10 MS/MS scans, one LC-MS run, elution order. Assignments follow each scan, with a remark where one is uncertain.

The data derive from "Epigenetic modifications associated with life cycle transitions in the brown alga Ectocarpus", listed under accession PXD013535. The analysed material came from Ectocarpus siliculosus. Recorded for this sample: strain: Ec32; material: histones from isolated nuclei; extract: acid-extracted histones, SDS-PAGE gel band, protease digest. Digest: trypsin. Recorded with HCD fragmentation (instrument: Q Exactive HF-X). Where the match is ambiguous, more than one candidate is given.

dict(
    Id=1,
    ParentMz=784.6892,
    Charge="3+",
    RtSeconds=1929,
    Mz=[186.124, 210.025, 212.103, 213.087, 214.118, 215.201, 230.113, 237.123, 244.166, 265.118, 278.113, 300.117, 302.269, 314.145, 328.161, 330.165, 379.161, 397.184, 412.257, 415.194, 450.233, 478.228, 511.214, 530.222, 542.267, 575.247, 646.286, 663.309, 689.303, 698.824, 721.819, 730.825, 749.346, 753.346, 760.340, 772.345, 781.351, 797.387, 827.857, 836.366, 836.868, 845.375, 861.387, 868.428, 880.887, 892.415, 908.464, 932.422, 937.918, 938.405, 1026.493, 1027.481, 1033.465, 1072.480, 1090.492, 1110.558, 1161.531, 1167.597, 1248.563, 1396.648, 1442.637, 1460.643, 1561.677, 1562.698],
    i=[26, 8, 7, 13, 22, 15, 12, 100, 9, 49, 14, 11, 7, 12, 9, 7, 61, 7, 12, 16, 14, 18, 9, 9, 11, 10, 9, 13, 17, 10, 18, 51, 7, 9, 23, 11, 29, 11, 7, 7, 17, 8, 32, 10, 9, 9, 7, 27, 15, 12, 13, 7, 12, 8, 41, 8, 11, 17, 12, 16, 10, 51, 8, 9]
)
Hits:
#1 TYNVNAQTPDSAGTATAM(ox)NSGHK: 0.99
Molecular formula: C95H150N30O38S
Error: +0.4 ppm
Observed mass: 2351.046 Da
Explained peaks: int(NV-CO) at 186.124, int(QT-H2O) at 212.103, int(PD) at 213.087, int(NV) at 214.118, int(QT) at 230.113, a2 at 237.123, b2 at 265.118, int(YN) at 278.113, int(PDS) at 300.117, int(NAQ) at 314.145, int(NVN) at 328.161, b3 at 379.161, int(NAQT) at 415.194, a4 at 450.233, b4 at 478.228, y5 at 542.267, b5-NH3 at 575.247, b6-NH3 at 646.286, b6 at 663.309, y6 at 689.303, y15-CH4SO++ at 698.824, y15-H2O++ at 721.819, y15++ at 730.825, y16-CH4SO++ at 749.346, y7 at 760.340, y16-H2O++ at 772.345, y16++ at 781.351, y8-CH4SO at 797.387, y17-H2O++ at 836.366, y17-NH3++ at 836.868, y17++ at 845.375, y8 at 861.387, y9-CH4SO at 868.428, b8 at 892.415, y9 at 932.422, y19++ at 937.918, y11-CH4SO at 1026.493, y10 at 1033.465, y11-H2O at 1072.480, y11 at 1090.492, y12 at 1161.531, y13 at 1248.563, y15-CH4SO at 1396.648, y15-H2O at 1442.637, y15 at 1460.643, y16 at 1561.677

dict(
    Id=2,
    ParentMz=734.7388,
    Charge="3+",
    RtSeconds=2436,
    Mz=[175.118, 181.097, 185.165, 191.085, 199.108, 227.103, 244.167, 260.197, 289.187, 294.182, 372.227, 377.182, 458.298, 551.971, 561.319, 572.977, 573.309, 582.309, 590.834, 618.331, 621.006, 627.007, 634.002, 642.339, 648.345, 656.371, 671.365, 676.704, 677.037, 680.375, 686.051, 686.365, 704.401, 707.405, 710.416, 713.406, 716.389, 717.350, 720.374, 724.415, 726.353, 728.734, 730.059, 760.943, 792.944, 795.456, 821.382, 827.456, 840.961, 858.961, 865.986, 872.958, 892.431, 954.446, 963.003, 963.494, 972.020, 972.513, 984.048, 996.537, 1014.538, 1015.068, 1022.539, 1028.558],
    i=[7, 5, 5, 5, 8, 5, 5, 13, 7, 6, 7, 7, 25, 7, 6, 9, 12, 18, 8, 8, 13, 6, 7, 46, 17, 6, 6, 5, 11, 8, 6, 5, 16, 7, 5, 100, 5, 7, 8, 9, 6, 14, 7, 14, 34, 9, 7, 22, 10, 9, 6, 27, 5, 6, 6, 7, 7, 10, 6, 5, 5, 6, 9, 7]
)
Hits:
#1 M(ox)APRPTQLLRPAVHC(cam)PTIK: 0.90
Molecular formula: C96H164N30O25S2
Error: +0.9 ppm
Observed mass: 2201.195 Da
Explained peaks: a2 at 191.085, y2 at 260.197, y4 at 458.298, b10++ at 590.834, y5 at 618.331, p-CH4SO+++ at 713.406, b13++ at 724.415, p-H2O+++ at 728.734, b14++ at 792.944, y15++ at 865.986, b15++ at 872.958, b17-H2O++ at 963.003, b17-NH3++ at 963.494, y17-NH3++ at 984.048, y9 at 1022.539, b18++ at 1028.558

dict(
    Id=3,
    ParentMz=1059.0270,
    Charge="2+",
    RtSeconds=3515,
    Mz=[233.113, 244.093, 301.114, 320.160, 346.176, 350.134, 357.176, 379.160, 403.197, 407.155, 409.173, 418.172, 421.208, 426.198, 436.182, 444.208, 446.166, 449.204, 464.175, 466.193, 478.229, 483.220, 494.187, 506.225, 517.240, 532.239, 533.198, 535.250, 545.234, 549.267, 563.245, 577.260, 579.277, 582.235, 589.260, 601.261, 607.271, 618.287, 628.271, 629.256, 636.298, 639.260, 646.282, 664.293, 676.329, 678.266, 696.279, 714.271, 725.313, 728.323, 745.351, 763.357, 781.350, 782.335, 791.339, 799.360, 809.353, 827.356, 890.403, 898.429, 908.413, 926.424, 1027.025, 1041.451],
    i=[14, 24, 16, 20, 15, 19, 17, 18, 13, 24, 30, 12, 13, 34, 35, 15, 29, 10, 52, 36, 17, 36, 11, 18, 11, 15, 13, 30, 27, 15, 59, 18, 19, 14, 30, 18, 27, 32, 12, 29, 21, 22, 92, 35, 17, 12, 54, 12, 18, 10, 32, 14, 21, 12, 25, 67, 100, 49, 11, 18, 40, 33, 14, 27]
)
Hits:
#1 GGGGGAVERLSPLDVSREM(ox)GR at M+1: 0.60
Observed mass: 2116.039 Da (M+1 peak)
Explained peaks: no ion series assigned

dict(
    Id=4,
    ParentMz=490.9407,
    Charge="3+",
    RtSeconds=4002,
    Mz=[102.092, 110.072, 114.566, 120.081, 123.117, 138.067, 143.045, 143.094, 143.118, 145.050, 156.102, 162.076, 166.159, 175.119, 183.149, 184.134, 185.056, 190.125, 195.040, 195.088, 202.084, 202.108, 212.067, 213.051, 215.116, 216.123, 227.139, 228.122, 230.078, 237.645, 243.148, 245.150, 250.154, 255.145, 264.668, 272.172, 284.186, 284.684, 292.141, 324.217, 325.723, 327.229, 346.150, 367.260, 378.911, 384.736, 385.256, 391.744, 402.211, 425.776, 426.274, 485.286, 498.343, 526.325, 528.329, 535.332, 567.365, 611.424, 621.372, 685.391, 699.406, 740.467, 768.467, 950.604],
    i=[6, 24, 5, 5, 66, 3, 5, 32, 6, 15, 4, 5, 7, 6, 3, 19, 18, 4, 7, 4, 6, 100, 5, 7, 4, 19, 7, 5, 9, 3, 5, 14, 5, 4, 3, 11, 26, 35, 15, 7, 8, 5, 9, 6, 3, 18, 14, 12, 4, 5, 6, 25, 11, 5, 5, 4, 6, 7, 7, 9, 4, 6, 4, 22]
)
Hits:
#1 DNPGHPLELILPR: 0.99
Molecular formula: C66H107N19O19
Error: +0.8 ppm
Observed mass: 1469.800 Da
Explained peaks: Imm-H at 110.072, y1 at 175.119, a2 at 202.084, b2-H2O at 212.067, b2-NH3 at 213.051, b2 at 230.078, y2-NH3 at 255.145, y2 at 272.172, y3 at 385.256, y4 at 498.343, y9-H2O++ at 535.332, y5 at 611.424, y11++ at 621.372, y6 at 740.467, y8 at 950.604

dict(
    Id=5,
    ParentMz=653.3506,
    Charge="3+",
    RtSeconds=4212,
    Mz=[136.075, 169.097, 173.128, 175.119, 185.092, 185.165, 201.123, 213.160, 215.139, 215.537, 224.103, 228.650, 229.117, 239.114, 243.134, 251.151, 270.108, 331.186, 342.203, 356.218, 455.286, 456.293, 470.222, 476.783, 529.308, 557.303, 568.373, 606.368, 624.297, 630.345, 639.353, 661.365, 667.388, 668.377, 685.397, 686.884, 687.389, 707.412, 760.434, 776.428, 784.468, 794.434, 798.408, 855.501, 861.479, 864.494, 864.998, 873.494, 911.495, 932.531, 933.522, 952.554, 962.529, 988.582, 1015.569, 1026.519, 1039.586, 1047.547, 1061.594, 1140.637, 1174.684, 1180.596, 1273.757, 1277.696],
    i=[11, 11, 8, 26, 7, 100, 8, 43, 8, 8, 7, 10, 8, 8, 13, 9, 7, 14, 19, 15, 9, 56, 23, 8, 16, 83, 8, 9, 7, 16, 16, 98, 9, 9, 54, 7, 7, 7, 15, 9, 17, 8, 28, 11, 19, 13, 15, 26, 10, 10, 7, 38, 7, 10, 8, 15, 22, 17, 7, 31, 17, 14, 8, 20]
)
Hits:
#1 RETAVPSGLDATVPFLER: 0.90
Molecular formula: C86H140N24O28
Error: +1.6 ppm
Observed mass: 1957.030 Da
Explained peaks: y1 at 175.119, y5++ at 331.186, int(PSGLD) at 470.222, a5 at 529.308, b5 at 557.303, y5 at 661.365, y6 at 760.434, b8 at 798.408, y7 at 861.479, b9 at 911.495, b10 at 1026.519, y9 at 1047.547, b12-H2O at 1180.596
Probably mixed in: LVELLIHTSPAVQTPALR [z=3] - b2 at 213.160, b3 at 342.203, b4 at 455.286, y4 at 456.293, b5 at 568.373, y6 at 685.397, y7 at 784.468, y8 at 855.501, y9 at 952.554, y10 at 1039.586, y11 at 1140.637, b11 at 1174.684, b12 at 1273.757, y12 at 1277.696

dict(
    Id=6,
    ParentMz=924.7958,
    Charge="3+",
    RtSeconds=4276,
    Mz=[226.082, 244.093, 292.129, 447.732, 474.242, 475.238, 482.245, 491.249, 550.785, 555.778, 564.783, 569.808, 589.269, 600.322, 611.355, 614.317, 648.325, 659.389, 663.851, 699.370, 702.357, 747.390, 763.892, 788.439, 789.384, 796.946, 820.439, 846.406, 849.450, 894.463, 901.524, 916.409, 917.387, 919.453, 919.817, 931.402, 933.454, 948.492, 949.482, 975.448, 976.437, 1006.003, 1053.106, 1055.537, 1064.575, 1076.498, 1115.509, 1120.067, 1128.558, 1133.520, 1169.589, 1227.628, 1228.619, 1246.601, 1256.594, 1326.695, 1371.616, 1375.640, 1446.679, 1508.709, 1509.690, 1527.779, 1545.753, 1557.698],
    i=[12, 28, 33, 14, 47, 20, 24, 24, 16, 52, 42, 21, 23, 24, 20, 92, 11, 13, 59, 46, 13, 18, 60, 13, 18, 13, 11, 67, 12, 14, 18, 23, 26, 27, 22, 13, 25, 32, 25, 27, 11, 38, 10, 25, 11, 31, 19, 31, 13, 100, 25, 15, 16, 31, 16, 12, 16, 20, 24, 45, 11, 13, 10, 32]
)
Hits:
#1 RQPEHVFSFVVAELGTEGSIDGNQR: 0.99
Molecular formula: C120H186N36O40
Error: +1.0 ppm
Observed mass: 2771.366 Da
Explained peaks: b7++ at 447.732, y4 at 474.242, b8-H2O++ at 482.245, b8++ at 491.249, b9-H2O++ at 555.778, b9++ at 564.783, y5 at 589.269, b10++ at 614.317, b5 at 648.325, b11++ at 663.851, b12++ at 699.370, y6 at 702.357, b6 at 747.390, b13++ at 763.892, y7 at 789.384, b14++ at 820.439, y8 at 846.406, b7 at 894.463, y9 at 975.448, y10 at 1076.498, y11-H2O at 1115.509, b9 at 1128.558, y11 at 1133.520, b10 at 1227.628, y12 at 1246.601, b11 at 1326.695, y13 at 1375.640, y14 at 1446.679, y15 at 1545.753

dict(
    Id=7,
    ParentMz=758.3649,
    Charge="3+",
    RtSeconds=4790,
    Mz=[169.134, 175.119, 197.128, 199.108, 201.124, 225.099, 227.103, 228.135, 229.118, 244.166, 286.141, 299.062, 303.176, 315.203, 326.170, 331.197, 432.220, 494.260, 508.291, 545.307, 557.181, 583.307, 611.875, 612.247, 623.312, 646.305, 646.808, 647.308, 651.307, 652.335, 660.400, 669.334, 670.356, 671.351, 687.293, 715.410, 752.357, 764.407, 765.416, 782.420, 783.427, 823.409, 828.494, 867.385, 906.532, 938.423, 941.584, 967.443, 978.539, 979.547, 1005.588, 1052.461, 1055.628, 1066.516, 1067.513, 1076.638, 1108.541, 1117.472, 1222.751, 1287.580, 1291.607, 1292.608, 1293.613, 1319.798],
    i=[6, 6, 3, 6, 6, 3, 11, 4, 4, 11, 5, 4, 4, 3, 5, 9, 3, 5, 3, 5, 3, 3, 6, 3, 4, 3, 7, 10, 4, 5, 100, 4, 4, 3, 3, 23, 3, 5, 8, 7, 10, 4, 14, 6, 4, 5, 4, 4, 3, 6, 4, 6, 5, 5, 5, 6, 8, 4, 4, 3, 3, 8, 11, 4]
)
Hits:
#1 GRVFEFSLGDLNADEDLGYR: 0.90
Molecular formula: C100H149N27O34
Error: -1.4 ppm
Observed mass: 2272.073 Da
Explained peaks: y1 at 175.119, y4 at 508.291, y5 at 623.312, y6 at 752.357, b7 at 823.409, y7 at 867.385, y8 at 938.423, y9 at 1052.461, b10 at 1108.541

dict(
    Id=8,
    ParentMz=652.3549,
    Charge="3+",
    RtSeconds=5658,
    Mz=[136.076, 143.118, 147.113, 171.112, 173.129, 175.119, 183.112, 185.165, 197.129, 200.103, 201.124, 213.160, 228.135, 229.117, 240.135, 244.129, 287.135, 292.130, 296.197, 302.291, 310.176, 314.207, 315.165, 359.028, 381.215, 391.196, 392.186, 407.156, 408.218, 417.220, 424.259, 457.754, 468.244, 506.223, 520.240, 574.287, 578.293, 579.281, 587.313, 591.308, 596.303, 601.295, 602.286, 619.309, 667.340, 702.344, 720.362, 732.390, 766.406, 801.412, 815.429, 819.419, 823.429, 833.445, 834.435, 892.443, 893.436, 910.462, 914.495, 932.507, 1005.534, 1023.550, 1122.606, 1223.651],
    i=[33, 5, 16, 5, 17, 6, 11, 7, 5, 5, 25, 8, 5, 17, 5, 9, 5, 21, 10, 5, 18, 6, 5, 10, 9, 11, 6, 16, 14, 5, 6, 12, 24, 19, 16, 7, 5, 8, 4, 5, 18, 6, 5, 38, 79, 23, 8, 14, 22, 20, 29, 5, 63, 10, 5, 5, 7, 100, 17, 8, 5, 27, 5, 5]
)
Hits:
#1 IDYQVLTVLSGVAQSAYK: 0.99
Molecular formula: C89H143N21O28
Error: +0.9 ppm
Observed mass: 1954.043 Da
Explained peaks: Imm-Y at 136.076, int(VA-CO) at 143.118, y1 at 147.113, int(VA) at 171.112, int(VL-CO) at 185.165, int(AQ) at 200.103, a2 at 201.124, int(VL) at 213.160, int(QV) at 228.135, b2 at 229.117, int(SGV) at 244.129, int(AQS) at 287.135, int(YQ) at 292.130, int(VLT-H2O) at 296.197, y2 at 310.176, int(VLT) at 314.207, int(SGVA) at 315.165, y3 at 381.215, int(YQV) at 391.196, b3 at 392.186, int(DYQ) at 407.156, y4 at 468.244, int(DYQV) at 506.223, b4 at 520.240, y5-H2O at 578.293, y5-NH3 at 579.281, y5 at 596.303, b5-H2O at 601.295, b5-NH3 at 602.286, b5 at 619.309, y6 at 667.340, b6 at 732.390, y7 at 766.406, b7-H2O at 815.429, y8 at 823.429, b7 at 833.445, y9-H2O at 892.443, y9-NH3 at 893.436, y9 at 910.462, b8-H2O at 914.495, b8 at 932.507, y10-H2O at 1005.534, y10 at 1023.550, y11 at 1122.606, y12 at 1223.651

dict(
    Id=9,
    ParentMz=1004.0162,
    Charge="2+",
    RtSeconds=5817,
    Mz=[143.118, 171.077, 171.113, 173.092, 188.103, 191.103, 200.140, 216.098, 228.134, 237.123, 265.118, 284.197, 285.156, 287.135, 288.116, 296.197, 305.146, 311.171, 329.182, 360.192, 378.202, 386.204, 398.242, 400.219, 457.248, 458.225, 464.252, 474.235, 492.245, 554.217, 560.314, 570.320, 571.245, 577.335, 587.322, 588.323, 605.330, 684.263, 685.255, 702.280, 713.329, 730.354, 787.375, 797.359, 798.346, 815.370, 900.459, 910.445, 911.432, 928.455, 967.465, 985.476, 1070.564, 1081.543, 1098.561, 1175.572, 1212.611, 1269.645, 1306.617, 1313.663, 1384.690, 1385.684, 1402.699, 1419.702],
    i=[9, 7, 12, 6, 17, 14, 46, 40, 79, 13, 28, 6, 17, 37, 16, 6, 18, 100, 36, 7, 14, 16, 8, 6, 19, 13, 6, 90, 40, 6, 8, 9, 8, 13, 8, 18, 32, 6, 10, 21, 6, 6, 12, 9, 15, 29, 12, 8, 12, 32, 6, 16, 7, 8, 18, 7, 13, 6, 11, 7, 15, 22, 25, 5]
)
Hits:
#1 NITYLPTGGGSNMLLGLNTA: 0.90
Molecular formula: C87H143N23O29S
Error: +1.8 ppm
Observed mass: 2006.018 Da
Explained peaks: int(LG-CO) at 143.118, int(LG) at 171.113, y2-H2O at 173.092, int(NT-CO) at 188.103, y2 at 191.103, a2 at 200.140, int(NT) at 216.098, b2 at 228.134, int(TY-CO) at 237.123, int(TY) at 265.118, int(LLG) at 284.197, int(GLN) at 285.156, y3-H2O at 287.135, y3-NH3 at 288.116, y3 at 305.146, b3-H2O at 311.171, b3 at 329.182, int(ITY-H2O) at 360.192, int(ITY) at 378.202, int(GLNT) at 386.204, int(LGLN) at 398.242, y4-H2O at 400.219, y5-NH3 at 458.225, a4 at 464.252, b4-H2O at 474.235, b4 at 492.245, y6-H2O at 570.320, a5 at 577.335, b5-H2O at 587.322, b5 at 605.330, b12 at 1175.572, b13 at 1306.617, y15-H2O at 1384.690, y15-NH3 at 1385.684, y15 at 1402.699, b14 at 1419.702

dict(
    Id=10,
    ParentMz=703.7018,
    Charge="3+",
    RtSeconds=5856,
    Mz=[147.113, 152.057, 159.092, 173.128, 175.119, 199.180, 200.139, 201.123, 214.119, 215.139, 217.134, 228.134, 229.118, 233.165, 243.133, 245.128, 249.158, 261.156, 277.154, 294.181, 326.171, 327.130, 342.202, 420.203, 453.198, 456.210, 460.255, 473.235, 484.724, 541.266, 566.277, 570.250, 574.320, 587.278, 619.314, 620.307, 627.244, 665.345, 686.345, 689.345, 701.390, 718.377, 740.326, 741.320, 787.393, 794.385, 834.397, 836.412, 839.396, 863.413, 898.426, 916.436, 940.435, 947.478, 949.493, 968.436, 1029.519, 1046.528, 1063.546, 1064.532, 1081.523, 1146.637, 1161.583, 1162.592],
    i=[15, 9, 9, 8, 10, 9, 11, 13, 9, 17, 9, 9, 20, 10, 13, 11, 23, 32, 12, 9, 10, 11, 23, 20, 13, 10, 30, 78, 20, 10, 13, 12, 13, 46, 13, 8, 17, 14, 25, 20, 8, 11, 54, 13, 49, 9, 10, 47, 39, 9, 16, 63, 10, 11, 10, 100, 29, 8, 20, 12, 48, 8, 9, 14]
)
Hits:
#1 YLASGGLDGLVNIFDVEQAK: 0.90
Molecular formula: C95H149N23O31
Error: +2.2 ppm
Observed mass: 2108.084 Da
Explained peaks: y1 at 147.113, y2-H2O at 200.139, y2-NH3 at 201.123, a2 at 249.158, b2 at 277.154, y5 at 574.320, y6 at 689.345, b9 at 834.397, y7 at 836.412, b10 at 947.478, y8 at 949.493, y9-NH3 at 1046.528, y9 at 1063.546, y10 at 1162.592